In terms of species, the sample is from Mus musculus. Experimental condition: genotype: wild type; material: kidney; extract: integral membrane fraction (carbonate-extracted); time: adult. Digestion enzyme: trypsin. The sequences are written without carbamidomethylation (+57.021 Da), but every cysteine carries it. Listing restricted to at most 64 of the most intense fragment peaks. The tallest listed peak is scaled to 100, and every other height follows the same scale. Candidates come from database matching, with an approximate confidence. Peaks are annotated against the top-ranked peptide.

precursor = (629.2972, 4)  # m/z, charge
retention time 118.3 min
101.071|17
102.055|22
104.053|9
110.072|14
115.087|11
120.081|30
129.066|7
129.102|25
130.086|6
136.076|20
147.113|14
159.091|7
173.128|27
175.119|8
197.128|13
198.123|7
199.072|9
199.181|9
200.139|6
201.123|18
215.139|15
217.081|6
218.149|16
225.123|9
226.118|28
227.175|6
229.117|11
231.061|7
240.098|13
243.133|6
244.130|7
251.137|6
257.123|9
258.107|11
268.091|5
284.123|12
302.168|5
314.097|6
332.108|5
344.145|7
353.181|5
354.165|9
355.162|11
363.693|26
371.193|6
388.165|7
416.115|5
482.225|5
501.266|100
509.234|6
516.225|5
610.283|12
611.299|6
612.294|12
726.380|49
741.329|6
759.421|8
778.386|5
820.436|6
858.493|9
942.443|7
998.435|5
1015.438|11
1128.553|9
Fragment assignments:
- 147.113: y1
- 218.149: y2
- 501.266: y5
- 251.137: y5 2+
- 726.380: y7
- 363.693: y7 2+
- 942.443: y9
- 243.133: b2
- 1015.438: b8
- 1128.553: b9
- 129.102: y1-H2O
- 130.086: y1-NH3
- 200.139: y2-H2O
- 201.123: y2-NH3
- 612.294: y6-NH3
- 225.123: b2-H2O
- 354.165: b3-H2O
- 482.225: b4-H2O
- 610.283: b5-H2O
- 741.329: b6-H2O
- 998.435: b8-NH3
- 102.055: a1
- 215.139: a2
- 198.123: int. PQ-CO
- 199.072: int. DT-H2O
- 199.181: int. IL-CO
- 217.081: int. DT
- 226.118: int. PQ
- 227.175: int. IL
- 229.117: int. LD
- 231.061: int. DD
- 240.098: int. EQ-H2O
- 257.123: int. QQ
- 258.107: int. EQ
- 284.123: int. PGE
- 314.097: int. DDT-H2O
- 332.108: int. DDT
- 344.145: int. LDD
- 353.181: int. LEQ-H2O
- 355.162: int. EPQ
- 371.193: int. LEQ
- 388.165: int. QQM
- 509.234: int. PQPGE
- 516.225: int. QQMQ
- 101.071: imm Q
- 104.053: imm M
Proposed sequence: ELEQQMQQILDDTSEPQPGEAK
Reliability: 90%
Chemical formula: C104H168N28O42S
Theoretical neutral mass: 2513.1592 Da
Matched intensity: 76%
Backbone bonds with an ion: 8 of 21
Source protein: Carnitine O-palmitoyltransferase 1, liver isoform (Cpt1a, P97742)
Position in protein: 358-379
Residues whose order the peaks leave open: E1-L2, E3-Q8, L10-T13, S14-E15, P16-Q17, P18-E20